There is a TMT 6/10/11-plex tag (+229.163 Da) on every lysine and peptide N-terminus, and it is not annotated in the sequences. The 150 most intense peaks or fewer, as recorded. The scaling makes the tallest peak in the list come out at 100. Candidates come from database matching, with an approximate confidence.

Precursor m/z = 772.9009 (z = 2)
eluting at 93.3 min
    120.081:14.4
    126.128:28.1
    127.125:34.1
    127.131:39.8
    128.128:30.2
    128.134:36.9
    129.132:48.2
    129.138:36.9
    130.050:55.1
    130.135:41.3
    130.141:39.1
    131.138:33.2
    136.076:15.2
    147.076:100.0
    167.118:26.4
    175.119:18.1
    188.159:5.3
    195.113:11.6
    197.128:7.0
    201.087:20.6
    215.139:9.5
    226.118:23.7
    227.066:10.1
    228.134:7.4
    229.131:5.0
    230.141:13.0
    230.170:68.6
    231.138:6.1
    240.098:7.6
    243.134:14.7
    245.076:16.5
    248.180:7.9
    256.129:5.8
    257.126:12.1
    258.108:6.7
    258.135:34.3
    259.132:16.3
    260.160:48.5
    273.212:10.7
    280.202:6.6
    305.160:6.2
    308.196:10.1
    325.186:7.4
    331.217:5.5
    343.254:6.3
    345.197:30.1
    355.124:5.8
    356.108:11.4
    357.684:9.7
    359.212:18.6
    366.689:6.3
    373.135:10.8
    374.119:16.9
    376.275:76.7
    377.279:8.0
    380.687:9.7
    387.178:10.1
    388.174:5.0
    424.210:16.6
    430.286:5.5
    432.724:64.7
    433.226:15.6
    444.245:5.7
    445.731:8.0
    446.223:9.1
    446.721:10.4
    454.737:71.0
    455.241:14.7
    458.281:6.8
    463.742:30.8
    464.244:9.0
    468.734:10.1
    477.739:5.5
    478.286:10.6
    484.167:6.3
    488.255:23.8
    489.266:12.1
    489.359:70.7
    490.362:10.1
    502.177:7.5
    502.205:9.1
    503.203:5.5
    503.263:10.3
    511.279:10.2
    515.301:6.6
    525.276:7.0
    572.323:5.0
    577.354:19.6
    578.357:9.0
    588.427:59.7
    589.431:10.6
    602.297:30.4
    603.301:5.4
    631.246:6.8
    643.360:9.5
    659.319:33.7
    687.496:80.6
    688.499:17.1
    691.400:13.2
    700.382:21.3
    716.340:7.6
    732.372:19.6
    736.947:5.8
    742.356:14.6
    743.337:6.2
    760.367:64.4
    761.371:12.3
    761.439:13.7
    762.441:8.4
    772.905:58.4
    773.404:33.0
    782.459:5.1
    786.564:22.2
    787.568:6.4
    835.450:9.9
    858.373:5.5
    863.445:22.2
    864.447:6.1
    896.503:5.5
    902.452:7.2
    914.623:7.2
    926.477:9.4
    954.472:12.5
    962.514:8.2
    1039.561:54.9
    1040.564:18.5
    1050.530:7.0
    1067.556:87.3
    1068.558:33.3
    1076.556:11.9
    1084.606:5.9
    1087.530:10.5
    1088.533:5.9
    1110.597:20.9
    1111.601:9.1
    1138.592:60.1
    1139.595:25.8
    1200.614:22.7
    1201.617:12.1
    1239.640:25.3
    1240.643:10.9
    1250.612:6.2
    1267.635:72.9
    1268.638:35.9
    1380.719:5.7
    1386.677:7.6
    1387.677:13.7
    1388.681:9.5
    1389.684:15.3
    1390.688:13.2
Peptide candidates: {"DLGQGYVNFFR": "90%"}
Elemental formula: C69[13C]4H106N17[15N]O19
Explained intensity: 26%
Cleavages seen: 9 of 10
From protein: Calcium-dependent secretion activator (Cadps, Q9NHE5)
Residues: 1268-1278
Measured neutral mass: 1543.787 Da
Annotation:
175.119,y1
902.452,y7
1087.530,y9
1200.614,y10
345.197,b1
458.281,b2
515.301,b3
643.360,b4
700.382,b5
863.445,b6
962.514,b7
1076.556,b8
305.160,y2-NH3
430.286,a2
835.450,a6
772.905,precursor(2+)
120.081,imm(F)
136.076,imm(Y)
230.170,intact tag
126.128,reporter
127.125,reporter
127.131,reporter
128.128,reporter
128.134,reporter
129.132,reporter
129.138,reporter
130.135,reporter
130.141,reporter
131.138,reporter
773.404,precursor(2+) isotope
864.447,b6 isotope
1088.533,y9 isotope
1201.617,y10 isotope

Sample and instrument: The sample was prepared from Drosophila melanogaster. Sample conditions: run type: fraction series; strain: w1118; material: thorax (skeletal muscle), male; mixed conditions: age 1 week and 8 weeks; fraction: 2. The proteins had been digested by trypsin. Acquisition: HCD on Orbitrap Fusion.